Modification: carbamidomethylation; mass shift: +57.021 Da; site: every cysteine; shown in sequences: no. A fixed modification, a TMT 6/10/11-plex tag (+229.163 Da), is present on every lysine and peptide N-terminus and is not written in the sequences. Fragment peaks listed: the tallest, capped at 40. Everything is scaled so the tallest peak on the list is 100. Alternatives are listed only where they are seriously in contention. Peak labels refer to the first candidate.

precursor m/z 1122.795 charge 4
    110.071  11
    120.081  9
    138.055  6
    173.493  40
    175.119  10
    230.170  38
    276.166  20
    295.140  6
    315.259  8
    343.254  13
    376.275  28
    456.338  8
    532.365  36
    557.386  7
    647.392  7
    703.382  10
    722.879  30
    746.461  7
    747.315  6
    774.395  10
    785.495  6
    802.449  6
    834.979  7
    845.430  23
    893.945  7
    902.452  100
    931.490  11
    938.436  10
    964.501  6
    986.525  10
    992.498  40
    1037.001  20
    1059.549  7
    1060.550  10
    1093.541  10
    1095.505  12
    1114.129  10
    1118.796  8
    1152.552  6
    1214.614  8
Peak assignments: y1 at 175.119; y2 at 276.166; y9 at 986.525; y13^2 at 722.879; y16^2 at 902.452; y19^2 at 1037.001; y20^2 at 1093.541; b6 at 774.395; b7 at 845.430; b8 at 992.498; b15^2 at 938.436; b17^2 at 1095.505; y16-NH3^2 at 893.945; a8 at 964.501; PQCVFD internal at 747.315; imm H at 110.071; imm F at 120.081; whole tag at 230.170
Assignment: SNTGGQAFPQCVFDHWQILPGDPFDNTSRPSQVVAETR
Posterior probability: 0.90
Modified residues: only the fixed ones | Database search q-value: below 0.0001 | Precursor neutral mass: 4487.151 Da | Residues whose order the peaks leave open: S1-Q6, P9-H15, W16-Q17, P20-D22, P23-D25, N26-R29, P30-E36

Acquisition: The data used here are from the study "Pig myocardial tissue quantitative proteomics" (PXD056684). The sample material stems from Sus scrofa domesticus. Conditions of this sample: strain: Large White; material: myocardial tissue. Enzyme: trypsin. The fragmentation method was HCD, and the measurements were made on Orbitrap Fusion.